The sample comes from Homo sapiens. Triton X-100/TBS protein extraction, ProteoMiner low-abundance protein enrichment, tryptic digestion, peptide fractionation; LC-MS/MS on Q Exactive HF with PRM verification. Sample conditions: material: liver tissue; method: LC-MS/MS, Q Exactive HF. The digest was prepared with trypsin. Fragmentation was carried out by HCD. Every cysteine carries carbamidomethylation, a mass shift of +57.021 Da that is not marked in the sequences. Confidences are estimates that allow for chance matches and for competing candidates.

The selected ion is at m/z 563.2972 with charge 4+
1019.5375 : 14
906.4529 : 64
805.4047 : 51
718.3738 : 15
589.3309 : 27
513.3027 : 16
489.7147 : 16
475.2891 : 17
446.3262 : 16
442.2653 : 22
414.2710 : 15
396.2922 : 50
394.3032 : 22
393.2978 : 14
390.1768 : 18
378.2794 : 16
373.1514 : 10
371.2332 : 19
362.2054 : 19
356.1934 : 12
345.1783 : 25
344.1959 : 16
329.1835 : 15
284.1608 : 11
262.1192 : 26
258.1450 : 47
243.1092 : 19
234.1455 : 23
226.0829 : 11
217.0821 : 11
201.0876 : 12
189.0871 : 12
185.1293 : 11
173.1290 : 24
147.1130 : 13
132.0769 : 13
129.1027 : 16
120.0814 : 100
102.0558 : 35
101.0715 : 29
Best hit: SGILAAESIFNQLTSENLQSK (99%)
PTMs: none
Calculated mass: 2249.1539 Da
Backbone bonds with an ion: 13 of 20
Protein match: Electron transfer flavoprotein-ubiquinone oxidoreductase, mitochondrial (ETFDH, Q16134)
Organism: Homo sapiens
Residues whose order the peaks leave open: S1-I3, E7-Q12
Explained peaks:
1019.5375 : 14 y9
906.4529 : 64 y8
805.4047 : 51 y7
718.3738 : 15 y6
589.3309 : 27 y5
513.3027 : 16 b6
489.7147 : 16 ?
475.2891 : 17 y4
446.3262 : 16 ?
442.2653 : 22 b5
414.2710 : 15 a5
396.2922 : 50 ?
394.3032 : 22 ?
393.2978 : 14 ?
390.1768 : 18 int. FNQ
378.2794 : 16 ?
373.1514 : 10 ?
371.2332 : 19 b4
362.2054 : 19 y3
356.1934 : 12 int. NQL
345.1783 : 25 y3-17
344.1959 : 16 y3-18
329.1835 : 15 int. LQS
284.1608 : 11 ?
262.1192 : 26 int. FN
258.1450 : 47 b3
243.1092 : 19 int. NQ
234.1455 : 23 y2
226.0829 : 11 ?
217.0821 : 11 int. ES
201.0876 : 12 int. AE
189.0871 : 12 int. TS
185.1293 : 11 int. LA
173.1290 : 24 ?
147.1130 : 13 y1
132.0769 : 13 ?
129.1027 : 16 y1-18
120.0814 : 100 immonium F
102.0558 : 35 immonium E
101.0715 : 29 immonium Q